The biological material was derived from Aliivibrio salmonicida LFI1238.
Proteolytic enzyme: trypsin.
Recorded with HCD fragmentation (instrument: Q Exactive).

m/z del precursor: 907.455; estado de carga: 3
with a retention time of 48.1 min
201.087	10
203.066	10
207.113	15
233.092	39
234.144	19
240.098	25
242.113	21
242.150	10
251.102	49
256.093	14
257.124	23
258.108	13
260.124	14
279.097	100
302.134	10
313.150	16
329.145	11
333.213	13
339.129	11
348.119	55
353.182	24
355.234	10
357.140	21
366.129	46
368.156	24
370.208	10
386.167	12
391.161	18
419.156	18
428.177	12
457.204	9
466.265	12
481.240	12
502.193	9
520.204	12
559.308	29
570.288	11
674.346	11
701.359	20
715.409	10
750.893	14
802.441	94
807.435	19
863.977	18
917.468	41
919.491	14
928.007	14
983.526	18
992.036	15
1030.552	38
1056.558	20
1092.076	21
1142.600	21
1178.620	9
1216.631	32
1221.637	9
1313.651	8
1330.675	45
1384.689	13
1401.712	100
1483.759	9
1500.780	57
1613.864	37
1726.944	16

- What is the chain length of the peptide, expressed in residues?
  The peptide is 24 residues long.

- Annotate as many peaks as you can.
  201.087 (int. AE); 203.066 (int. DS); 234.144 (y2); 240.098 (int. EQ-H2O); 242.113 (int. SAT-H2O); 242.150 (int. QL); 251.102 (a2); 257.124 (int. QQ); 258.108 (int. EQ); 260.124 (int. SAT); 279.097 (b2); 302.134 (int. TAE); 329.145 (int. AEQ); 333.213 (y3); 348.119 (b3-H2O); 355.234 (int. QLL); 366.129 (b3); 368.156 (int. EQQ-H2O); 370.208 (int. QQL); 386.167 (int. EQQ); 419.156 (b4-H2O); 457.204 (int. AEQQ); 520.204 (b5-H2O); 559.308 (y5); 701.359 (y12²⁺); 715.409 (y6); 750.893 (y13²⁺); 802.441 (y7); 807.435 (y14²⁺); 863.977 (y15²⁺); 917.468 (y8); 919.491 (y16-NH3²⁺); 928.007 (y16²⁺); 983.526 (y17-NH3²⁺); 992.036 (y17²⁺); 1030.552 (y9); 1056.558 (y18²⁺); 1092.076 (y19²⁺); 1142.600 (y20²⁺); 1216.631 (y10); 1221.637 (y22²⁺); 1313.651 (y11-NH3); 1330.675 (y11); 1384.689 (y12-NH3); 1401.712 (y12); 1483.759 (y13-NH3); 1500.780 (y13); 1613.864 (y14); 1726.944 (y15)

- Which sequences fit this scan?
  {"YDSATAEQQLLVANWLDSRPEVSK": "99%"}

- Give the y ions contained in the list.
  y2, y3, y5, y6, y7, y8, y9, y10, y11, y12, y13, y14, y15, y16, y17, y18, y19, y20 and y22.

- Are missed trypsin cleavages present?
  The peptide contains none.

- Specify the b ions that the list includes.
  b2 and b3.

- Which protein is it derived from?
  DUF469 domain-containing protein (VSAL_I1301, B6EK36), residues 77 to 100.